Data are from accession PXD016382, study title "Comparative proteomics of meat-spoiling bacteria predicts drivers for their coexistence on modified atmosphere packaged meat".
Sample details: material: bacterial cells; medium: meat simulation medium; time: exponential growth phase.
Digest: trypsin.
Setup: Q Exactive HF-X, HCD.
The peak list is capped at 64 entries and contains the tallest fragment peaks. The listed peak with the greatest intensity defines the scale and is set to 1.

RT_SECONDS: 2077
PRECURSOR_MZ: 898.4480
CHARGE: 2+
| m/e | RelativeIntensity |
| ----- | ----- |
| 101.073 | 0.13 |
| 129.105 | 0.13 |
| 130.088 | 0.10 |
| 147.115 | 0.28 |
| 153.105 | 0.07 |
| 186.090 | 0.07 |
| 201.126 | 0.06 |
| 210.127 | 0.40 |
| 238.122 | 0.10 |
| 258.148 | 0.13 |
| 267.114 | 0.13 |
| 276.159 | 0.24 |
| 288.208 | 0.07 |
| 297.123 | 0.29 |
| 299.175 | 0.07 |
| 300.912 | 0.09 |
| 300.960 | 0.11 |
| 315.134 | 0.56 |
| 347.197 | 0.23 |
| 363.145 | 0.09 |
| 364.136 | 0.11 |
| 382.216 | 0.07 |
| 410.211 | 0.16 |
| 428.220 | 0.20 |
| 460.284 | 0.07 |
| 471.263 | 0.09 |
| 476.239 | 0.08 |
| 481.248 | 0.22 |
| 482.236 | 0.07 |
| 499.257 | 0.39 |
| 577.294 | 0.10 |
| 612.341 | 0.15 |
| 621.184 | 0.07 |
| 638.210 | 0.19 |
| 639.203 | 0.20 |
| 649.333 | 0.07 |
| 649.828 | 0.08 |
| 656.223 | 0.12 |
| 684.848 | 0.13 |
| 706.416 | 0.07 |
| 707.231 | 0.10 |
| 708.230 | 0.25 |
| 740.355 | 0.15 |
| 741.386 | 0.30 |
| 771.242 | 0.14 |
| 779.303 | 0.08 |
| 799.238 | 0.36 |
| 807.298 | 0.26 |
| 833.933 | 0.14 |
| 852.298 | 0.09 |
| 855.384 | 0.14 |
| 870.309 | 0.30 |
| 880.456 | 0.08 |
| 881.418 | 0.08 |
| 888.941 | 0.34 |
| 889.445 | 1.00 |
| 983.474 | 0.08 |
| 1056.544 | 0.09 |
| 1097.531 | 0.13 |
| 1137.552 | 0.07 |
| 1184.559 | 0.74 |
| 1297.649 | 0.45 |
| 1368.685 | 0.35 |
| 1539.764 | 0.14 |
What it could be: {"EGQLAISNKDYTEAEK": "secure"}
Modifications: none; Molecular formula: C76H122N20O30; Explained intensity: 63%; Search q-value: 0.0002; Order not fixed by the main ion series: G2-Q3
Identified fragments: y1 147.115 | y2 276.159 | y3 347.197 | y4 476.239 | y5 577.294 | y6 740.355 | y7 855.384 | y8 983.474 | y9 1097.531 | y10 1184.559 | y11 1297.649 | y11^2+ 649.333 | y12 1368.685 | y12^2+ 684.848 | y13^2+ 741.386 | y15^2+ 833.933 | b3 315.134 | b4 428.220 | b5 499.257 | b6 612.341 | b9^2+ 471.263 | b10 1056.544 | y1-H2O 129.105 | y1-NH3 130.088 | y2-H2O 258.148 | b3-H2O 297.123 | b4-H2O 410.211 | b5-H2O 481.248 | b5-NH3 482.236 | precursor-H2O^2+ 889.445 | int GQ 186.090 | int IS 201.126 | int GQL 299.175 | immonium Q 101.073